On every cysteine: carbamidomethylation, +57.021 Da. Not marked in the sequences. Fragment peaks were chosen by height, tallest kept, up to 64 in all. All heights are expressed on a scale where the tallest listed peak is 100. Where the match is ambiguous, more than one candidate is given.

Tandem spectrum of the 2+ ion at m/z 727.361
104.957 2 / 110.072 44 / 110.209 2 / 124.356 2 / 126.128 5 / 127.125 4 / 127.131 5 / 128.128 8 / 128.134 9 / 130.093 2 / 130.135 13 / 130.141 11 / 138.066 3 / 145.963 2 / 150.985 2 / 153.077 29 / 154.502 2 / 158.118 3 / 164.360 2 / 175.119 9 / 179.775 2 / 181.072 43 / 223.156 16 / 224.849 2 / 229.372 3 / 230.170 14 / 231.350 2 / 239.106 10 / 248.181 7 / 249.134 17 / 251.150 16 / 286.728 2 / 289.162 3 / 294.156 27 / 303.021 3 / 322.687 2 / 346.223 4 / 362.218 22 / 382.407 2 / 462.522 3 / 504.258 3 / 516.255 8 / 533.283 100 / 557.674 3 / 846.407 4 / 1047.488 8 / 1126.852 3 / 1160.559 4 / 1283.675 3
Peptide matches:
1. [Carbamyl]-HLLNSPTDPFNR (very strong, 99%)
Theoretical neutral mass: 1452.7110 Da | Neutral mass: 1452.707 Da | Order not fixed by the main ion series: N4-S5, P6-D8, P9-F10
Peak assignments:
104.957 2 = ? / 110.072 44 = H immonium / 110.209 2 = ? / 124.356 2 = ? / 126.128 5 = ? / 127.125 4 = ? / 127.131 5 = ? / 128.128 8 = ? / 128.134 9 = ? / 130.093 2 = ? / 130.135 13 = ? / 130.141 11 = ? / 138.066 3 = ? / 145.963 2 = ? / 150.985 2 = ? / 153.077 29 = a1 / 154.502 2 = ? / 158.118 3 = ? / 164.360 2 = ? / 175.119 9 = y1 / 179.775 2 = ? / 181.072 43 = b1 / 223.156 16 = ? / 224.849 2 = ? / 229.372 3 = ? / 230.170 14 = ? / 231.350 2 = ? / 239.106 10 = ? / 248.181 7 = ? / 249.134 17 = ? / 251.150 16 = ? / 286.728 2 = ? / 289.162 3 = y2 / 294.156 27 = b2 / 303.021 3 = ? / 322.687 2 = ? / 346.223 4 = ? / 362.218 22 = ? / 382.407 2 = ? / 462.522 3 = ? / 504.258 3 = b4-NH3 / 516.255 8 = y4-NH3 / 533.283 100 = y4 / 557.674 3 = ? / 846.407 4 = y7 / 1047.488 8 = y9 / 1126.852 3 = ? / 1160.559 4 = y10 / 1283.675 3 = ?

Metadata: Sample source (organism): Homo sapiens. Conditions of this sample: strain: U1810; material: lung cancer cell line cells; time: 32 h after transfection; method: TMT-10plex, HiRIEF, Q Exactive. The sample was digested using trypsin. Method used for fragmentation: HCD.